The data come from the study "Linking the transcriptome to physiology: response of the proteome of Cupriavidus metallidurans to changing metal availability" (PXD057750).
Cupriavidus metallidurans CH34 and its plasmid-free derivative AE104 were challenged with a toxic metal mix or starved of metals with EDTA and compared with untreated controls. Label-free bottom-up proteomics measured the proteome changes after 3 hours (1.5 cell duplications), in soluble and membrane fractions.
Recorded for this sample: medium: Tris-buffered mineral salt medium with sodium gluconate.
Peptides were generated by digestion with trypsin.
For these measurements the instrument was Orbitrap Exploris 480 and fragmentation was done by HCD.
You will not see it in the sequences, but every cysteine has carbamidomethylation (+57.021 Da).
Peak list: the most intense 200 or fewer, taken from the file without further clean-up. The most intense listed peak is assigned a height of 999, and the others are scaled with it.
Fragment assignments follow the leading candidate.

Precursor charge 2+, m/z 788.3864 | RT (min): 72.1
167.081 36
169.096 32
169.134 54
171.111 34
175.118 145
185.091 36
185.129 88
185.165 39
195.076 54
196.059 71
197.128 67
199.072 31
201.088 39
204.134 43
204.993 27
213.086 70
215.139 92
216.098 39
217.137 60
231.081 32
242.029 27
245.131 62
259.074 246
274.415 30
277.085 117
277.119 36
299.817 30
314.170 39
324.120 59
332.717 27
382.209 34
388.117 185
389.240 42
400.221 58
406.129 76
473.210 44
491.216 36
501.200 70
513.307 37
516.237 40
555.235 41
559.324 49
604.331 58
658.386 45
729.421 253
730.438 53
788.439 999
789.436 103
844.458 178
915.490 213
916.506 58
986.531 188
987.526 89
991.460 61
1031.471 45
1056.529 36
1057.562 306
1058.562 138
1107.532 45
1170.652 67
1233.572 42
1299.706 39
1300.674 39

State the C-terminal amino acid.
Residue: arginine (R).

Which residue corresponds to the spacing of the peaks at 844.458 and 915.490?
Taking the difference yields 71.032, in agreement with alanine (A), residue mass 71.037.

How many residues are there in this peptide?
It contains 15 residues.

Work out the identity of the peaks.
175.12 -> y1 | 559.32 -> y5 | 658.39 -> y6 | 729.42 -> y7 | 844.46 -> y8 | 915.49 -> y9 | 986.53 -> y10 | 1057.56 -> y11 | 1170.65 -> y12 | 1299.71 -> y13 | 277.09 -> b2 | 406.13 -> b3 | 213.09 -> b2-CH4SO | 259.07 -> b2-H2O | 388.12 -> b3-H2O | 501.20 -> b4-H2O | 171.11 -> internal AV | 185.13 -> internal IA | 201.09 -> internal AE | 314.17 -> internal EIA | 987.53 -> y10 iso1 | 1058.56 -> y11 iso1

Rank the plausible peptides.
#1 EM[Oxidation]EIAAAN[Deamidated]AVAELAR 0.99

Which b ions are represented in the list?
b2 and b3.

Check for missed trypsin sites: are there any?
Zero missed sites.

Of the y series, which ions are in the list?
y1, y5, y6, y7, y8, y9, y10, y11, y12 and y13.

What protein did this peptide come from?
Fused malic enzyme oxidoreductase phosphotransacetylase (maeB1, Q1LIV8), residues 444 to 458.